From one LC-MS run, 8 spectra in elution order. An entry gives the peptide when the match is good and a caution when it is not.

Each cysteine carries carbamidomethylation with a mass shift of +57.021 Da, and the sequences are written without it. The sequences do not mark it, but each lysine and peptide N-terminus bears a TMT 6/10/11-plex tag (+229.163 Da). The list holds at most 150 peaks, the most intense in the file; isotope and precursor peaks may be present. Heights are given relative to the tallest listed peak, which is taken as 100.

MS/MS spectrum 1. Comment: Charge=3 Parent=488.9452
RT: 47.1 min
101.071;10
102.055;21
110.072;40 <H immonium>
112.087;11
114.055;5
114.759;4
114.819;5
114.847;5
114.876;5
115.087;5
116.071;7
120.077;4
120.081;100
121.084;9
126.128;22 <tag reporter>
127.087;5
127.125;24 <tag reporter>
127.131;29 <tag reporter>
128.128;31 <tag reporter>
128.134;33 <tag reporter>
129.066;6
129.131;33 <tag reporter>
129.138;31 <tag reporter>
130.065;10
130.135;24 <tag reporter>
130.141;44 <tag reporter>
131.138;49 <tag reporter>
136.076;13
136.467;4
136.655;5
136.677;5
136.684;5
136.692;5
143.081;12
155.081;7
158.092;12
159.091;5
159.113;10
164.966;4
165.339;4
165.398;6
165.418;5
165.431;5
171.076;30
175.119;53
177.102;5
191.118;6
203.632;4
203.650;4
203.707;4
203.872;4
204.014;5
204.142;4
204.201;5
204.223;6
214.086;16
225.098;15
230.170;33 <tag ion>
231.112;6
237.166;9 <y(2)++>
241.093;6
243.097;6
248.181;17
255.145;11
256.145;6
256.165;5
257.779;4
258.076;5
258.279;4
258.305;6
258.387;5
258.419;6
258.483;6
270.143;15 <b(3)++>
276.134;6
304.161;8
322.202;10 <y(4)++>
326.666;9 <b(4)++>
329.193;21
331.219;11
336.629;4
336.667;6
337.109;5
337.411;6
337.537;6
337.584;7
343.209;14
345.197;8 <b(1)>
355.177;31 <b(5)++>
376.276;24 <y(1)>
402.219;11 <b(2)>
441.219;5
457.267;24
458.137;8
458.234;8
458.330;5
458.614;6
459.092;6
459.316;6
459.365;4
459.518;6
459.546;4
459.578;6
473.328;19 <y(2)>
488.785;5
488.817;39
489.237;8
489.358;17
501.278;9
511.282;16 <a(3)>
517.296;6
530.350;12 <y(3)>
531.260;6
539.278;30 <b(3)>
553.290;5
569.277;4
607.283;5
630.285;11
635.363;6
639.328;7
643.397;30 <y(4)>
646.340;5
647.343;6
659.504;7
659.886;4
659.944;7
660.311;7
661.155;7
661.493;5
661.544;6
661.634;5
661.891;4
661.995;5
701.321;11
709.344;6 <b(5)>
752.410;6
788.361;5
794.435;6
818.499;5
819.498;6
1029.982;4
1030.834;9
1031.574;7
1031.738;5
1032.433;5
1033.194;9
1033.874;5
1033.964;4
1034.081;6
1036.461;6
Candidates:
1) DGHP[Oxidation]GLP[Oxidation]GPK, probability 90%

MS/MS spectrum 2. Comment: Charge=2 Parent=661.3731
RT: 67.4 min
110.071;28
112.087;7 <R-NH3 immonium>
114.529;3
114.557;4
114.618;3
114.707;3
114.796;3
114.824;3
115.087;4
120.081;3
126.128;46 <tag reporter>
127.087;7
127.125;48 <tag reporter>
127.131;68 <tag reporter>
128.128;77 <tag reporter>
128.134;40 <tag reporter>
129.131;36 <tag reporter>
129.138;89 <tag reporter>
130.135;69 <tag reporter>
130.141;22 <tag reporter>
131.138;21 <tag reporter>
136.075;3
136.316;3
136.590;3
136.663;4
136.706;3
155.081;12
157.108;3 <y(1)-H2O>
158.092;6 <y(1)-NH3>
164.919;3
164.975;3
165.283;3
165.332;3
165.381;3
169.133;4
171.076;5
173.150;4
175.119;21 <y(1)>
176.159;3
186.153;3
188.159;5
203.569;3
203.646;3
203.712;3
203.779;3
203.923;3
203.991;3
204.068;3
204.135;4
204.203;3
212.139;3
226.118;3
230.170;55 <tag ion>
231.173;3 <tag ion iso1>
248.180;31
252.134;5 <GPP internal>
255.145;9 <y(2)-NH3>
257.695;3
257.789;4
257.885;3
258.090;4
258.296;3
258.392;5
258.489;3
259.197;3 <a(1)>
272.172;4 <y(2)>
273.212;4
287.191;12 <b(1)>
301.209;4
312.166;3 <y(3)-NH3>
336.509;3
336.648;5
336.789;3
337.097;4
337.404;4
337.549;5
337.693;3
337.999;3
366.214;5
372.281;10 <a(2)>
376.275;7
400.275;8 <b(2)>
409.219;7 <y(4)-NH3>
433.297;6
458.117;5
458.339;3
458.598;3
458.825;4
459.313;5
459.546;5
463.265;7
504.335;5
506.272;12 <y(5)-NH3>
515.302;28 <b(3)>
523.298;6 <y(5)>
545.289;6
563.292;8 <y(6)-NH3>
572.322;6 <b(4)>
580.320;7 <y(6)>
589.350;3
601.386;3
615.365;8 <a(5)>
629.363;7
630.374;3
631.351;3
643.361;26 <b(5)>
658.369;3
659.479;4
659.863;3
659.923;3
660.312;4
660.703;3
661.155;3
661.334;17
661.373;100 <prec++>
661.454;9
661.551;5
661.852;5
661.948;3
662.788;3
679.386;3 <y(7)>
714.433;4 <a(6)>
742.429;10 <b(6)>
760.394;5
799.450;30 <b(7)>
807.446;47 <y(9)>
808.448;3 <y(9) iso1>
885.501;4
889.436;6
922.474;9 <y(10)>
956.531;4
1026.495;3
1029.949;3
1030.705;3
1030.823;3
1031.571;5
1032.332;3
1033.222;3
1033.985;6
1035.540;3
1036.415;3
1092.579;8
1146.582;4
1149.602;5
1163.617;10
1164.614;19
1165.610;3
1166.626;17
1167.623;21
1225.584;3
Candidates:
1) GIN[Deamidated]GAVGPPGPR, probability 99%

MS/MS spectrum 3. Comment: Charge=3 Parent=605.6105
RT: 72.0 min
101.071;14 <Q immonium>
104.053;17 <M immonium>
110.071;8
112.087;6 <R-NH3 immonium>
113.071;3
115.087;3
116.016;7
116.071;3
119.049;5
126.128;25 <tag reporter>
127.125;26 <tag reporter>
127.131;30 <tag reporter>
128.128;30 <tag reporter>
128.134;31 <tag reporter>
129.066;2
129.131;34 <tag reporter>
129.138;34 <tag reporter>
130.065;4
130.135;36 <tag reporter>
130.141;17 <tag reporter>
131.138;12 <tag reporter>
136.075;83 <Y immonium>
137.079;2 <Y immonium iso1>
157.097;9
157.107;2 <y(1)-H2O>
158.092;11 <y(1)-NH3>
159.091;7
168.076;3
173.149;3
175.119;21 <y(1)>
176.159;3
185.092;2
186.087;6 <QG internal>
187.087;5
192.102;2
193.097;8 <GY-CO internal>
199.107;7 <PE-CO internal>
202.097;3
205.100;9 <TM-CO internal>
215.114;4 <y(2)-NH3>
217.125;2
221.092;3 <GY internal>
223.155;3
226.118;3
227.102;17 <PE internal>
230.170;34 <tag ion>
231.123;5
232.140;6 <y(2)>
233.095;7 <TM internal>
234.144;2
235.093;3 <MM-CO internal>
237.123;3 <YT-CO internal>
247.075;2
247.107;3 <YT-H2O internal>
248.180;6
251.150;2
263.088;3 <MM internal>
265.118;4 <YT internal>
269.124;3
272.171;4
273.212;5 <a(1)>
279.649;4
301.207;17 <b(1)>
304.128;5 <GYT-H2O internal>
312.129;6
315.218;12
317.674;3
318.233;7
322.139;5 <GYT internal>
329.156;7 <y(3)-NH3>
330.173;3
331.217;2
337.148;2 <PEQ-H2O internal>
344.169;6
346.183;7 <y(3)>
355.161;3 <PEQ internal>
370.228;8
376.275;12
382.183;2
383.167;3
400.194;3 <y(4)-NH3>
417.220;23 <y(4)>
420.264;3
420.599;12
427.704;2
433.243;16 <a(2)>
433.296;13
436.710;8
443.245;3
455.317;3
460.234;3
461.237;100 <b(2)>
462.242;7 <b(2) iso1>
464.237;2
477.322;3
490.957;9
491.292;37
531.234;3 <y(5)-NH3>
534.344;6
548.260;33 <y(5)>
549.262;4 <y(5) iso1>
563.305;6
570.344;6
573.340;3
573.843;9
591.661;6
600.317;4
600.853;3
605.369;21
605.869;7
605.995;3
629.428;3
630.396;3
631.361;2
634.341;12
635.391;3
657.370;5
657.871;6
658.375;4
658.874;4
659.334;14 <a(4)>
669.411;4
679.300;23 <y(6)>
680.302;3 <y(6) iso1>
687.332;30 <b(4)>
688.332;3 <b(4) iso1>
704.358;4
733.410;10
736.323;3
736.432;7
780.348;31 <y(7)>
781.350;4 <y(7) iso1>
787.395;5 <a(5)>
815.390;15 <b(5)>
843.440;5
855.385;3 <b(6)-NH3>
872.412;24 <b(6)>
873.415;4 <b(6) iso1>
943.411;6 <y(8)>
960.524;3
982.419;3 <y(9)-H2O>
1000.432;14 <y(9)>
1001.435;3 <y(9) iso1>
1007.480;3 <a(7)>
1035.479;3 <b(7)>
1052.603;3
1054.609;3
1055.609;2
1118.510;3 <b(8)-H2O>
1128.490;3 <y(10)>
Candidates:
1) ACPEQGYTMMANGR, probability 99%

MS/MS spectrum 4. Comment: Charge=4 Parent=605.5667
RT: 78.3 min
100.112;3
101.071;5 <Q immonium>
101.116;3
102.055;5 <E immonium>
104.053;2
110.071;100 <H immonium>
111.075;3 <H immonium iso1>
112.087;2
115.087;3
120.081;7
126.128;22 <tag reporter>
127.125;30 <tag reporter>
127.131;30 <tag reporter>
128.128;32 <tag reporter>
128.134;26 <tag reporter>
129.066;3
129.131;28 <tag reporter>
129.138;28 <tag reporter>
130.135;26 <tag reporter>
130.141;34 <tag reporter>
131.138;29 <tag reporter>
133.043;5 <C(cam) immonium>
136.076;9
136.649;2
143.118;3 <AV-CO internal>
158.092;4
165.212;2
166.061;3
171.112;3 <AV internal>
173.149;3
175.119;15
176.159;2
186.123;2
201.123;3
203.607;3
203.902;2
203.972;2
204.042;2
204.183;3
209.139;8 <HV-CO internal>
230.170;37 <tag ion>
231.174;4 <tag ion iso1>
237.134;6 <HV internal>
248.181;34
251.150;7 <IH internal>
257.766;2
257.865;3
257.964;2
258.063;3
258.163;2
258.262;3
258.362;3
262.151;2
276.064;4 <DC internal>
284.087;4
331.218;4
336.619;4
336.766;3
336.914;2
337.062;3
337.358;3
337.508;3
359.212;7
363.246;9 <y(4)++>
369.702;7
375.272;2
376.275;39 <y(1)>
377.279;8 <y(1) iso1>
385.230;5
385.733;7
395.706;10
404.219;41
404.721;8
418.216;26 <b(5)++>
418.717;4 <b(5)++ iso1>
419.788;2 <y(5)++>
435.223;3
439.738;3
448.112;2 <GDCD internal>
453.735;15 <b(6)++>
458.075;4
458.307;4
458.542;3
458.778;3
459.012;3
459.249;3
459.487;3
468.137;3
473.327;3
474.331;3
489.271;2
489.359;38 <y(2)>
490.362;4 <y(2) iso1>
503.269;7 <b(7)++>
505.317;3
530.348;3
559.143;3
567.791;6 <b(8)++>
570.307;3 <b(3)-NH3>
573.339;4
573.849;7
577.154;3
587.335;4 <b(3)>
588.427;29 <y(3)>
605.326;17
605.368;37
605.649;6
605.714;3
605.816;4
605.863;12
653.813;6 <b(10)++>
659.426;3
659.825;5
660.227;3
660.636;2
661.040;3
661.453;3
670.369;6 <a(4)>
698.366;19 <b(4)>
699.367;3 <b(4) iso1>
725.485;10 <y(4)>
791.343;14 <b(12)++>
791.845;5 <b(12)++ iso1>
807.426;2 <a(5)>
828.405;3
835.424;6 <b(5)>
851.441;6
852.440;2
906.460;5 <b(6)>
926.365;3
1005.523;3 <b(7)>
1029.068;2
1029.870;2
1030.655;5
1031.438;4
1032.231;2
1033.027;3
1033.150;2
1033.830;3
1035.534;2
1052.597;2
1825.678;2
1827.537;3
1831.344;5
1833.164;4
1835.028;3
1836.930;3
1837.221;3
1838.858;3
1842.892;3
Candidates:
1) QQTQ[Ammonia-loss]HAVEGDCDIHVLK, probability 65%
2) Q[Ammonia-loss]QTQHAVEGDCDIHVLK, probability 5%
3) QQ[Ammonia-loss]TQHAVEGDCDIHVLK, probability 5%
The fragments leave the site open.

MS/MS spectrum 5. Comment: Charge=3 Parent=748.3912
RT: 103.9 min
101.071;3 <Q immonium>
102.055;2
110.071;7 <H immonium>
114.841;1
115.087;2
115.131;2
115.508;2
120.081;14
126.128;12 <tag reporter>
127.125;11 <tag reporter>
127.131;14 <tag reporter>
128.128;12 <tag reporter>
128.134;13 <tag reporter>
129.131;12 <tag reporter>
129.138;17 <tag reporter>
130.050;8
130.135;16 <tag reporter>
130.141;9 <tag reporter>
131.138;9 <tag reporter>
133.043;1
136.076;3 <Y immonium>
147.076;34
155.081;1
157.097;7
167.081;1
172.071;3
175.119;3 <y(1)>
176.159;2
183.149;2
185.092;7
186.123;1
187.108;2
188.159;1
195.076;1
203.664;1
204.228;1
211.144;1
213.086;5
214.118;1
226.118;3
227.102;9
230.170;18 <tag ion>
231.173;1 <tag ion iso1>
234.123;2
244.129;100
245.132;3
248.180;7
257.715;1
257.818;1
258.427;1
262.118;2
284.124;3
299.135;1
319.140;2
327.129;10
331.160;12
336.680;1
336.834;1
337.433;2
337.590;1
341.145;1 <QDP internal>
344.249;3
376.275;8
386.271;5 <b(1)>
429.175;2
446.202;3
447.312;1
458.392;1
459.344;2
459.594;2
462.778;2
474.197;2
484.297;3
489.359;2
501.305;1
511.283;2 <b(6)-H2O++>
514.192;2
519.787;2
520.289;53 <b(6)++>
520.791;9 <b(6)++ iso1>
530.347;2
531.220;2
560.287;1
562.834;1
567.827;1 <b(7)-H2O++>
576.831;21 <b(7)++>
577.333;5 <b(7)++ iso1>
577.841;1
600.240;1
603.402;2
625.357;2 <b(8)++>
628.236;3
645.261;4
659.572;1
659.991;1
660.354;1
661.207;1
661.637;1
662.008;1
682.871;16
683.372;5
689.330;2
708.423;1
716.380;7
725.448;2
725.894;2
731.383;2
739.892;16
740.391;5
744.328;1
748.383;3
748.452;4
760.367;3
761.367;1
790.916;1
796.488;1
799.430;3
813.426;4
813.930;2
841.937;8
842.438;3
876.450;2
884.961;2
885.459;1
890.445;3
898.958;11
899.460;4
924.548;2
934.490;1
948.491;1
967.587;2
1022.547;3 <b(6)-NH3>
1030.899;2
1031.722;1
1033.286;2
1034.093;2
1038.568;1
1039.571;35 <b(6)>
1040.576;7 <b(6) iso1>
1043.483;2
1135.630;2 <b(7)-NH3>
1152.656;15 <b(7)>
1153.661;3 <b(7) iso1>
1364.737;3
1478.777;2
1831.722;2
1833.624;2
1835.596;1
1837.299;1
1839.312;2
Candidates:
1) RQLM[Oxidation]HQLPIYDQDPSR isolated at M+1, probability 25%

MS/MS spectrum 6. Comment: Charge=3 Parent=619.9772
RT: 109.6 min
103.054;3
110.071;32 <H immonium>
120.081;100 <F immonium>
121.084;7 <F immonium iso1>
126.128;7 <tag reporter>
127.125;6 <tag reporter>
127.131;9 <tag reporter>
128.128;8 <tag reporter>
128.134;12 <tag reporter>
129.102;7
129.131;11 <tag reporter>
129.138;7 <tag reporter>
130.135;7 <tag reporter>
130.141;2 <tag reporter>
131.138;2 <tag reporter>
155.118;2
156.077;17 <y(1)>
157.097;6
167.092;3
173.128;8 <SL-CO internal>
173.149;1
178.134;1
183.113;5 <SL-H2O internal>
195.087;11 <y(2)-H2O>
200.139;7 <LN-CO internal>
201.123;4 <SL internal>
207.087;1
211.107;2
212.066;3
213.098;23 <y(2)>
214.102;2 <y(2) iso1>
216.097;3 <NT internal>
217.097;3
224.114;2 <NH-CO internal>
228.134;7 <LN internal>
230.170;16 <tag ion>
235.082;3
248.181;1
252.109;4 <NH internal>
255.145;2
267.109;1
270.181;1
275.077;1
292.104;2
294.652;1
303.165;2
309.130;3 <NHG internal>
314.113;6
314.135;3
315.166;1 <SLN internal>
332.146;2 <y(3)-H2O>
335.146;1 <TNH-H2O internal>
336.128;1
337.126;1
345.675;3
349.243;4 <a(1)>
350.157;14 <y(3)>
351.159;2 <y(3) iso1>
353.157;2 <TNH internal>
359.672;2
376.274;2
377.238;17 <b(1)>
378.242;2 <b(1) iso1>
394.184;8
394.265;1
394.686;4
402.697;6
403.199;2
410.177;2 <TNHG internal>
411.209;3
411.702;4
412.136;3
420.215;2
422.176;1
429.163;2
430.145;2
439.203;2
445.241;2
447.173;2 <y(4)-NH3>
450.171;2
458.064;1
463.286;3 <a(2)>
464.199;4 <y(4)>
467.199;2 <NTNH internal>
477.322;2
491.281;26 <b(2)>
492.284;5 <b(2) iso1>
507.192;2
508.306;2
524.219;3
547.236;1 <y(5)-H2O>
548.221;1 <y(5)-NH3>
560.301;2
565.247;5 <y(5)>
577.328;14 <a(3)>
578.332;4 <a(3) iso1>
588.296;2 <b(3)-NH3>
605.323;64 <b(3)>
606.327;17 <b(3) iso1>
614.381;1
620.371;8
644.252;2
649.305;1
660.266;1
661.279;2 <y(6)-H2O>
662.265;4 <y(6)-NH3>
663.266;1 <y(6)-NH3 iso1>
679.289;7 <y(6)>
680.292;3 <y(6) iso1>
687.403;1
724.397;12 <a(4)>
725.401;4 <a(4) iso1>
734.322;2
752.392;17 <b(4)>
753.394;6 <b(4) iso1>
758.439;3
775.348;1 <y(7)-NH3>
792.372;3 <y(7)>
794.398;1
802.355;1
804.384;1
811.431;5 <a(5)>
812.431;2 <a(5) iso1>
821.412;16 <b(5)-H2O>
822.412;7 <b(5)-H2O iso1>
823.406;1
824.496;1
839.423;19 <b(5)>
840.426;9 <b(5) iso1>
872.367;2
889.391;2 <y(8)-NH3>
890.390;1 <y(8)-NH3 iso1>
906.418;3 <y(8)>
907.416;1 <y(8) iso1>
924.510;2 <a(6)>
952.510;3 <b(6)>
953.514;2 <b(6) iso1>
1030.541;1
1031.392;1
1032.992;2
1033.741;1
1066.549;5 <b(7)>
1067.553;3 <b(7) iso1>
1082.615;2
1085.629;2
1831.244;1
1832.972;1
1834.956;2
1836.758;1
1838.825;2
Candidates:
1) FNNFSLNLNTNHGH, probability 99%

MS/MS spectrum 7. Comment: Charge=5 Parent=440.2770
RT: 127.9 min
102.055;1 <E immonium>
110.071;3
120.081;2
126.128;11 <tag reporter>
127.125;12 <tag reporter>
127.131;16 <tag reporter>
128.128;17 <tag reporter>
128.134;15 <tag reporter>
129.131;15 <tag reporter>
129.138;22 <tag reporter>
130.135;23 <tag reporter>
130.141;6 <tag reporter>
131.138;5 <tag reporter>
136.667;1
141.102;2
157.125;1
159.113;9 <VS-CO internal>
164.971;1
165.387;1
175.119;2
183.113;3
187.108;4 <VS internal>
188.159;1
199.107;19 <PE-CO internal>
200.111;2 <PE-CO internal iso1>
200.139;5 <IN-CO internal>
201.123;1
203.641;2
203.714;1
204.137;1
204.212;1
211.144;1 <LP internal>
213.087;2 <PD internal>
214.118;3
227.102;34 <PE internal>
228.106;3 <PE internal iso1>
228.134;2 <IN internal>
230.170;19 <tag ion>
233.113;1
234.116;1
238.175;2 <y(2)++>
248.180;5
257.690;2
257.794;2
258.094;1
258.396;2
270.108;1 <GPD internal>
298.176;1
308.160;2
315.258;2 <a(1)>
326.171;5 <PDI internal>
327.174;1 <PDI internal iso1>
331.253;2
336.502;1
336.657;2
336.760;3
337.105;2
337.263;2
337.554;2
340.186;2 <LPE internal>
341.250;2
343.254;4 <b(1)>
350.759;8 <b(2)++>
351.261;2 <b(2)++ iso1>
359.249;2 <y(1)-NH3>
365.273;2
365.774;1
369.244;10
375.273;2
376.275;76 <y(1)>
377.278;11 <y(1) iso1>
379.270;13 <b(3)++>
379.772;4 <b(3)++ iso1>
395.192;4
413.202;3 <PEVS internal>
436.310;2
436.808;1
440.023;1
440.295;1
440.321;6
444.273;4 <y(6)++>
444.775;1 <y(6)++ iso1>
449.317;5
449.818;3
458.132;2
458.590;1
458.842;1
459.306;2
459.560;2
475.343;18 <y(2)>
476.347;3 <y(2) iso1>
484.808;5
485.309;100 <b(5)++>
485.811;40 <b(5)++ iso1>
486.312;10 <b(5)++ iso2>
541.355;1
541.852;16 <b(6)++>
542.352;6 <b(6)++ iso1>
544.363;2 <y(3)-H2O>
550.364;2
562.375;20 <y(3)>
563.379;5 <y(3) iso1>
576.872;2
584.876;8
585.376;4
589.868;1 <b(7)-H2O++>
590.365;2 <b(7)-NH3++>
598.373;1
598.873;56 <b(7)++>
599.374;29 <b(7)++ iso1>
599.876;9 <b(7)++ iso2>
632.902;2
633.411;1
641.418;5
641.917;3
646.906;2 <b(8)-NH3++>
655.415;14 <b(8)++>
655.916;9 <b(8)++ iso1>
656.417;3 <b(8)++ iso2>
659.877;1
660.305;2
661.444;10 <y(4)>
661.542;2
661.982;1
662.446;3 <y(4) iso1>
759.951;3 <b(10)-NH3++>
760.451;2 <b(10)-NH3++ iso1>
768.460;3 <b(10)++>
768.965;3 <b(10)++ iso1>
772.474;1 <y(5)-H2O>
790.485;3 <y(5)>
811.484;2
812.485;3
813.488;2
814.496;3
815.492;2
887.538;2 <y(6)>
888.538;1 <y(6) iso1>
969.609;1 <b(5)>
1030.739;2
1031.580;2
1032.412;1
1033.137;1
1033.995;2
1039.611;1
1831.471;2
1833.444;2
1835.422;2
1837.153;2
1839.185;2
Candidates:
1) LKGPDINLPEVSVK isolated at M+1, probability 99%

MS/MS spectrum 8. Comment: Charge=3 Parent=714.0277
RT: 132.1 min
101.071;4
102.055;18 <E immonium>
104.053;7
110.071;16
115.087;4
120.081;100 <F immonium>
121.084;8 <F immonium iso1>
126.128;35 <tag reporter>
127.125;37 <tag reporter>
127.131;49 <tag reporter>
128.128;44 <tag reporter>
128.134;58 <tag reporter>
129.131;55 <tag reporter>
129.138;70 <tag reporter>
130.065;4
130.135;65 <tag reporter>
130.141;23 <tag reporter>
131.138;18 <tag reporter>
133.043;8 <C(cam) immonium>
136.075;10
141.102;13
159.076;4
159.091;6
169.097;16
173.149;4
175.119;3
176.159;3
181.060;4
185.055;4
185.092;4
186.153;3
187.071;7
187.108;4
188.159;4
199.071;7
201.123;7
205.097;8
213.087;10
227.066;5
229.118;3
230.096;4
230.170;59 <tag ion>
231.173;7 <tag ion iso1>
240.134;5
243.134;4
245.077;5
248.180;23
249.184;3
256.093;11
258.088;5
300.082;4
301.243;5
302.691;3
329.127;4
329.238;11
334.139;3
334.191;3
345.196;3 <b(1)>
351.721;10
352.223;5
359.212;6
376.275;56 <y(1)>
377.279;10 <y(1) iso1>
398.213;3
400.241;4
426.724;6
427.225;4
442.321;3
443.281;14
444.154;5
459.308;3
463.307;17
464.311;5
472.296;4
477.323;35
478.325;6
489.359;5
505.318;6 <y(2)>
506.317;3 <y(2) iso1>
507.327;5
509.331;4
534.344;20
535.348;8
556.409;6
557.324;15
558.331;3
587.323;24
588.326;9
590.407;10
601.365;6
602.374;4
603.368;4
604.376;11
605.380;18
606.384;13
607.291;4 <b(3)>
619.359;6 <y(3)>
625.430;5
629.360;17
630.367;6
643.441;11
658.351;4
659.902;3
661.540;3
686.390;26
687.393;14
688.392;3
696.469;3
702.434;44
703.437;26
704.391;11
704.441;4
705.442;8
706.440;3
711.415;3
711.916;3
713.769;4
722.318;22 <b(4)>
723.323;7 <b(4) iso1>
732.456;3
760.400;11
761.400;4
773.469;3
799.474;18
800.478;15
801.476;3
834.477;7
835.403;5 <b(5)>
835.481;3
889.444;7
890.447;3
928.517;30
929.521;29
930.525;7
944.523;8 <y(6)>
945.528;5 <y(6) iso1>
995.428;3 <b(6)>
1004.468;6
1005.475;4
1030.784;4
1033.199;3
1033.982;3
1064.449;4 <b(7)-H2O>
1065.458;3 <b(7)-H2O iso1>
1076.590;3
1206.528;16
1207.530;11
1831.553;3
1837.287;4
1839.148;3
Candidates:
1) DFDDLCSLPDLNEK isolated at M+1, probability 95%

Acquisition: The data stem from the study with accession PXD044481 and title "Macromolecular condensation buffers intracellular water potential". The specimen is from Mus musculus. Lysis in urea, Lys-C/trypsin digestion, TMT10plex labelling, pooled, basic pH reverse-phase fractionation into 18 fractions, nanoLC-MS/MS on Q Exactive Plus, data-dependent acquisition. Conditions of this sample: material: primary lung fibroblasts; tmt channels: control, hypoosmotic, hyperosmotic, low temperature, high temperature (duplicates) mixed in one run. enzyme=trypsin. The fragments were produced by HCD.